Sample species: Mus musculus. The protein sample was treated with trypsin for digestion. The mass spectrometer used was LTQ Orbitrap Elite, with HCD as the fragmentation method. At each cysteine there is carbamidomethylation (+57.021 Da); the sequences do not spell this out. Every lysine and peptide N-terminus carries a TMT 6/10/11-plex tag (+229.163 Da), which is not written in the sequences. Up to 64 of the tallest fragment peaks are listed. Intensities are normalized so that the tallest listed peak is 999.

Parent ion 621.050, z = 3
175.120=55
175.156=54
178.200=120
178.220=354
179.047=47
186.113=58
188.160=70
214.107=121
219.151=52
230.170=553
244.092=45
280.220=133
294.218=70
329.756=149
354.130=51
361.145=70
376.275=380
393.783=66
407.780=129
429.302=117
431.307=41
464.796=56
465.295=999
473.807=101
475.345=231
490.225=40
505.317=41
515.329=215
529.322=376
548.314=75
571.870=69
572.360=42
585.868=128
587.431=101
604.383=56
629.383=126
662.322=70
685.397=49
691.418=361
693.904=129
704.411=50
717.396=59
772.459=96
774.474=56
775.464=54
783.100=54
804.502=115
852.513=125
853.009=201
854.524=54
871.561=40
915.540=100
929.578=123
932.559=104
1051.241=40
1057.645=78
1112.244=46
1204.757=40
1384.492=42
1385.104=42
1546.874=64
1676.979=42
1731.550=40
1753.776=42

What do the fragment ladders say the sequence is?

The 3+ precursor ion, m/z 621.050, has neutral mass 1860.128 Da.

y ions, from the C-terminus, starting at water plus a proton (19.018):
y1 376.275: +357.257 = K(+229.16)
y2 475.345: +99.070 = V
y3 604.383: +129.038 = E
y4 691.418: +87.035 = S
y5 804.502: +113.084 = L/I
y6 932.559: +128.057 = Q
From the last y ion to the intact peptide (MH+): 928.58 = residues not identified by this step

b ions read from the N-terminal end; the starting point is a proton (1.007):
b1 587.431: +586.424 = K(+229.16) with the terminal +229.16
b(n) 929.578: +342.147 = residues not identified by this step
b(n) 1057.645: +128.067 = Q

Combined: K[342.147 Da]QLSEVK. These steps give only the mass of each gap. L stands for leucine or isoleucine, which have the same mass.

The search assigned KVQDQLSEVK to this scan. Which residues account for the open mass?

The gap of 342.147 is VQD, calculated 342.154.
Total: 1860.129 Da calculated, 1860.128 Da from the precursor.

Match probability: 0.99
Assigned peaks:
y1	376.275
y2	475.345
y3	604.383
y4	691.418
y5	804.502
y6	932.559
b1	587.431
b1^2	294.218
b3^2	407.780
b4	929.578
b4^2	465.295
b5	1057.645
b5^2	529.322
b6^2	585.868
b7^2	629.383
b8^2	693.904
y6-NH3	915.540
b8-NH3^2	685.397
int QD	244.092
intact tag	230.170